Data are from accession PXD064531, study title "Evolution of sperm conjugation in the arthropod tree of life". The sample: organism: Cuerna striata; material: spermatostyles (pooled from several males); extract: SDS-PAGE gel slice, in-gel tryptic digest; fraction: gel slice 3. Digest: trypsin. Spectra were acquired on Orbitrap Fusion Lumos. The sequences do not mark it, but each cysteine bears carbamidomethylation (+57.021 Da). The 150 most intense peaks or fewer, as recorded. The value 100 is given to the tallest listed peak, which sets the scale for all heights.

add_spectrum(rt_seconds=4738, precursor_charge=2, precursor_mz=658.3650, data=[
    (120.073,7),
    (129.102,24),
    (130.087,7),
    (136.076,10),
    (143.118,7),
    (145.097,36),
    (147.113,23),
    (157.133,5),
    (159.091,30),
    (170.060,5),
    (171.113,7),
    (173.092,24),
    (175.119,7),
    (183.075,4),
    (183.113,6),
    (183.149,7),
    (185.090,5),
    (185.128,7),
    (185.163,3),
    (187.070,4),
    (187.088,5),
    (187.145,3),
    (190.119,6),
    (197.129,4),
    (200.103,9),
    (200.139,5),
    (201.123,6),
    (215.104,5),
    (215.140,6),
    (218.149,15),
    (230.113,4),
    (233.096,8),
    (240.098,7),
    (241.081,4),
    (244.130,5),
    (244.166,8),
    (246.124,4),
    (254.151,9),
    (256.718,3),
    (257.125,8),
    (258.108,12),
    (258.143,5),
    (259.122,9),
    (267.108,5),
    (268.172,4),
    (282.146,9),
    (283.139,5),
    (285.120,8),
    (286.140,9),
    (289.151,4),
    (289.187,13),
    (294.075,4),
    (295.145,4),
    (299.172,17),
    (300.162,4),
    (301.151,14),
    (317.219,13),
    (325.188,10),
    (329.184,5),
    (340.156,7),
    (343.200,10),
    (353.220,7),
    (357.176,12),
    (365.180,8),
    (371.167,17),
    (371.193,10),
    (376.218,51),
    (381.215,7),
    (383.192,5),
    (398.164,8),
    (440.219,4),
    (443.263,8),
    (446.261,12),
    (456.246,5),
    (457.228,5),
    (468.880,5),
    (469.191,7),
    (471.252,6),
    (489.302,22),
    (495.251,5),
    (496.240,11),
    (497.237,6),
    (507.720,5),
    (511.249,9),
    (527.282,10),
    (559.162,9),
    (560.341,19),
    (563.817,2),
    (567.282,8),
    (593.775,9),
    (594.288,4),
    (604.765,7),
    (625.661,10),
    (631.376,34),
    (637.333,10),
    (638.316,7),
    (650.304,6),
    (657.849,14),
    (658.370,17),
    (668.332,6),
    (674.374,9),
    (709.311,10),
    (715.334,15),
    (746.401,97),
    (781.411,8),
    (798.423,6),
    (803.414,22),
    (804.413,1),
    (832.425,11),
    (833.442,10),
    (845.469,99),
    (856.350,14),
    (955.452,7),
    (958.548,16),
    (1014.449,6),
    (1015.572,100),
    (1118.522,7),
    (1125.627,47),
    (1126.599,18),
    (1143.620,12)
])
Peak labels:
y(1) +K	147.113
y(2) +A	218.149
y(3) +A	289.187
y(4) +S	376.218
y(5) +I	489.302
y(6) +A	560.341
y(7) +A	631.376
y(8) +D	746.401
y(9) +V	845.469
y(10) +L	958.548
y(11) +G	1015.572
y(12) +Q	1143.620
b(2) +TA	173.092
b(3) +Q	301.151
b(5) +GL	471.252
y(1)-18	129.102
y(1)-17	130.087
y(2)-18	200.139
y(2)-17	201.123
y(12)-18	1125.627
y(12)-17	1126.599
b(3)-18	283.139
b(4)-18	340.156
b(7)-17	668.332
a(2)	145.097
a(5)	443.263
internal GL-28	143.118
internal AI-28	157.133
internal GL	171.113
internal AI	185.128
internal DA	187.070
internal AQ	200.103
internal VD	215.104
internal SAA	230.113
internal AQG	257.125
internal DAA	258.108
internal VDA	286.140
internal QGL	299.172
internal AAIS	343.200
internal VDAA	357.176
internal DAAI	371.193
Proposed peptides:
1. TAQGLVDAAISAAK (0.99)
Chemical formula: C56H98N16O20; Calculated mass: 1314.7143 Da; Precursor mass error: +0.8 ppm; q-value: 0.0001; Observed mass: 1314.715 Da; Residues whose order the peaks leave open: T1-A2